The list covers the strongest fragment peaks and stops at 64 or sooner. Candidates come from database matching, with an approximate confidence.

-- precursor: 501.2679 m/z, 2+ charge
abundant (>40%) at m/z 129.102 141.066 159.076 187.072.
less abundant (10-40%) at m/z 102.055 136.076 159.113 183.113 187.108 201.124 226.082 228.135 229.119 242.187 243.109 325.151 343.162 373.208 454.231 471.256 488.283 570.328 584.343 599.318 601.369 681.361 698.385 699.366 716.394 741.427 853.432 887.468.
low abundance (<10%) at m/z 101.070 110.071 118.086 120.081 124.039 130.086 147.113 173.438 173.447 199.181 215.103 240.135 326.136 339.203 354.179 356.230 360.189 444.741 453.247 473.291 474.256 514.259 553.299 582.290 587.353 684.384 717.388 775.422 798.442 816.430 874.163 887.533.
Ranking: {"GEVDLKNQV": "confident, 99%"}
Mods: none | Molecular formula: C42H72N12O16 | Calculated monoisotopic mass: 1000.5189 Da | Error: +2.3 ppm | Protein: Pro-epidermal growth factor (EGF, P01133) | Protein positions: 792-800 | Taxon: Homo sapiens | Observed mass: 1000.521 Da | Stretches of unproven order: G1-E2, N7-Q8
Interpreted peaks: y1 (118.086); y3 (360.189); y4 (488.283); y5 (601.369); y6 (716.394); b2 (187.072); y2-18 (228.135); y2-17 (229.119); y3-17 (343.162); y4-17 (471.256); y5-17 (584.343); y6-18 (698.385); y6-17 (699.366); y7-17 (798.442); a2 (159.076); internal VD-28 (187.108); internal VD (215.103); internal LK (242.187); internal NQ (243.109); internal LKN (356.230); Imm-Q (101.070); Imm-E (102.055)

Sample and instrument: Species sampled: Homo sapiens. No protease step here; the peptides were measured undigested. Acquisition instrument: Orbitrap Fusion.